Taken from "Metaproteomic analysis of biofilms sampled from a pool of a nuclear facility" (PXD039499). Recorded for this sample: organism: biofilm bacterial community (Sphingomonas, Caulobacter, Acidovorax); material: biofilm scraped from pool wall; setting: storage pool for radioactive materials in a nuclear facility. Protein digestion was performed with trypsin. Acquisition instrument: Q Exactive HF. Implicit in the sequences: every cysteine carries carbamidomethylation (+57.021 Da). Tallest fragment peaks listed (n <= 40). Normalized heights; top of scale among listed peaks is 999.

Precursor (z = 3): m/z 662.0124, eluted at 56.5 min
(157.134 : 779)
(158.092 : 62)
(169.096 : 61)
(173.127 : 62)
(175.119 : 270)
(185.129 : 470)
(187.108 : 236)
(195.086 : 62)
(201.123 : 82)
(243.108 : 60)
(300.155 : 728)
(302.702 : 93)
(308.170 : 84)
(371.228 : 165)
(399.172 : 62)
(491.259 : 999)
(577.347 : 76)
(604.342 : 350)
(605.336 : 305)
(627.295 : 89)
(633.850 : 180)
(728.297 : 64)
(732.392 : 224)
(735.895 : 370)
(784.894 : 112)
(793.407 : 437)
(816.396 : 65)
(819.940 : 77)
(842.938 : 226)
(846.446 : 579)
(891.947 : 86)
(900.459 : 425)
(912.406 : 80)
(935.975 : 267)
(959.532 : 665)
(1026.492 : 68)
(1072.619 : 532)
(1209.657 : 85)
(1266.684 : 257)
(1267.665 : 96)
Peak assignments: 175.119 [y1 +R], 491.259 [y5], 604.342 [y6 +I], 732.392 [y7 +Q], 846.446 [y8 +N], 959.532 [y9 +L], 1072.619 [y10 +L], 1209.657 [y11 +H], 605.336 [y11(2+)], 1266.684 [y12 +G], 633.850 [y12(2+)], 735.895 [y14(2+) +GF], 793.407 [y15(2+) +D], 842.938 [y16(2+) +V], 900.459 [y17(2+) +D], 935.975 [y18(2+) +A], 185.129 [b2 +LA], 300.155 [b3 +D], 912.406 [b9], 158.092 [y1-NH3], 784.894 [y15-NH3(2+)], 891.947 [y17-NH3(2+)], 157.134 [a2], 195.086 [int GH], 243.108 [int NQ], 308.170 [int GHL]
Rank 1: LADVDGFGHLLNQIGASTR (99%)
Modifications: none; Elemental formula: C86H138N26O28; Theoretical neutral mass: 1983.0174 Da; Explained intensity: 87%; Cleavages seen: 14 of 18; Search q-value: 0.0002; Observed mass: 1983.015 Da